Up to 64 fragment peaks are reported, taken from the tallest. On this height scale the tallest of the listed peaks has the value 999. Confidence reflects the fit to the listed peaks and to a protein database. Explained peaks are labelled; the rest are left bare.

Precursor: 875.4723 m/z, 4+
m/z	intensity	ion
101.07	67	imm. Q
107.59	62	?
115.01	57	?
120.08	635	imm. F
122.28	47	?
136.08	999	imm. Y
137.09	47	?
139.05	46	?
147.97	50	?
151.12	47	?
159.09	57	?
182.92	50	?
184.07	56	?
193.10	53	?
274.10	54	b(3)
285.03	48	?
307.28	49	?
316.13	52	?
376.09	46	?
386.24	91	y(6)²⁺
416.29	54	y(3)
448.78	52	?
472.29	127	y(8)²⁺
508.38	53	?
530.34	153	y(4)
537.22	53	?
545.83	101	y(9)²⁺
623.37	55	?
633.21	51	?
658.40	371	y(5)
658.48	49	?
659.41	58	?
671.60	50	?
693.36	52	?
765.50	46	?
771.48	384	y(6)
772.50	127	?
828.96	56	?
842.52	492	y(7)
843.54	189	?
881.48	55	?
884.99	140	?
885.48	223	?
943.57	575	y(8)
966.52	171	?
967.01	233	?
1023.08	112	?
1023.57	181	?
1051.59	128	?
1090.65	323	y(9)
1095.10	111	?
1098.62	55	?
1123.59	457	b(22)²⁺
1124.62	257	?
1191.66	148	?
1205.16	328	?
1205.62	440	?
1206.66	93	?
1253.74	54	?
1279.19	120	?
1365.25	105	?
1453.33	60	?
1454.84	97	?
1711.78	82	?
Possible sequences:
#1 DSAIGFSRVPPRIDSGLYLGSGYFTAIQNLRK | 90%
Molecular formula: C158H248N44O46 | Error: +5.2 ppm | Intensity explained: 50% | Backbone bonds with an ion: 9 of 31 | From protein: Lactotransferrin (LTF, P02788) | Position in protein: 321-352 | Taxon: Homo sapiens | Neutral mass: 3497.860 Da | Order taken from the database: D1-A3, I4-G22, L30-K32

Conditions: In terms of species, the sample is from Homo sapiens. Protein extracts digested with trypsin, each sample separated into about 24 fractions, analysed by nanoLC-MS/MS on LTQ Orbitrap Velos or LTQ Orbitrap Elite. Digestion was done with trypsin. Fragmentation = HCD.